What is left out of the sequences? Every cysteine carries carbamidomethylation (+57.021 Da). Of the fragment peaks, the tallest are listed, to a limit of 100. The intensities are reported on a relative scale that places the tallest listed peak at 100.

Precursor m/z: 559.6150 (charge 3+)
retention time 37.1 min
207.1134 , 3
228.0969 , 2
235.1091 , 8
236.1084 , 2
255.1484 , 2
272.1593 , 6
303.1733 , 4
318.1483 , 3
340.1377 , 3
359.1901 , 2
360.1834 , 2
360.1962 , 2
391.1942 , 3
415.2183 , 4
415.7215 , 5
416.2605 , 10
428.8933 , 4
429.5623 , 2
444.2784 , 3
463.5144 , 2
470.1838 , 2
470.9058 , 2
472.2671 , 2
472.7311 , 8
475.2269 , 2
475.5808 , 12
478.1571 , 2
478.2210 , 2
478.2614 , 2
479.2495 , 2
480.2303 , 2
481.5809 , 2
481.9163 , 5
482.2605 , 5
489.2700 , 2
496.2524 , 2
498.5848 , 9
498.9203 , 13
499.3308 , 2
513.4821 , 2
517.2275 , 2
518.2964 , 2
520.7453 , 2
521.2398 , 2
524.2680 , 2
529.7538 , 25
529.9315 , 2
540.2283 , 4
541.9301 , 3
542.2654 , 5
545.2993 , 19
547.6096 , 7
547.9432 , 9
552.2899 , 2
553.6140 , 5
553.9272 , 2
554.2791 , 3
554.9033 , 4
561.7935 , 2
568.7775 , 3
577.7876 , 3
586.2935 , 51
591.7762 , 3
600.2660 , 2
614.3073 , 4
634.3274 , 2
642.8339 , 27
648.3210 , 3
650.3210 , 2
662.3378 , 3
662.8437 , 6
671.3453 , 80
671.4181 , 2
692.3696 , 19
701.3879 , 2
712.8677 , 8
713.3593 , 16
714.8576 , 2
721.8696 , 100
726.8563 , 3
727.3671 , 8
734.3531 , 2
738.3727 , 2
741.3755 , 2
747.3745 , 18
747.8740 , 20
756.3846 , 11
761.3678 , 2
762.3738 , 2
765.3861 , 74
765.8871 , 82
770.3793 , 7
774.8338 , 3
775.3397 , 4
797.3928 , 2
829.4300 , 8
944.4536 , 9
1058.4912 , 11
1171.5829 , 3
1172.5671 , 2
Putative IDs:
* FSTGLLNDHFEIAGR - 50%
* FSTGLLNDHFELAGR - 50%
Mass alone cannot separate the I and L versions.
Fragment assignments for the leading candidate:
- y13^2, 721.8696
- y14^2 iso1, 765.8871
- y12^2, 671.3453
- y14^2, 765.3861
- y10^2, 586.2935
- y11^2, 642.8339
- y9^2, 529.7538
- y6, 692.3696
- y5, 545.2993
- y13-NH3^2, 713.3593
- y9, 1058.4912
- y14-H2O^2, 756.3846
- y4, 416.2605
- y8, 944.4536
- y7, 829.4300
- y8^2, 472.7311
- y13-H2O^2, 712.8677
- b2, 235.1091
- TGL internal, 272.1593
- parent-H2O^3, 553.6140
- y7^2, 415.2183
- y3, 303.1733
- a2, 207.1134
- y10-NH3^2, 577.7876
- y12-H2O^2, 662.3378
- y10, 1171.5829
- y9-NH3^2, 521.2398
- STGL internal, 359.1901
- y9-H2O^2, 520.7453
- y11-NH3^2, 634.3274
- y13^3, 481.5809

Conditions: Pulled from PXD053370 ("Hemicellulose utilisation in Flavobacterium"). The origin of the sample is Flavobacterium sp. F52. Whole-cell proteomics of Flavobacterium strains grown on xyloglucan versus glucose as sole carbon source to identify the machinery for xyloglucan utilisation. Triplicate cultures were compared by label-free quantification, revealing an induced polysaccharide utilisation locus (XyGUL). Sample conditions: material: whole cells; medium: minimal A medium with glucose. Protease: trypsin. Analysis was carried out on Orbitrap Fusion.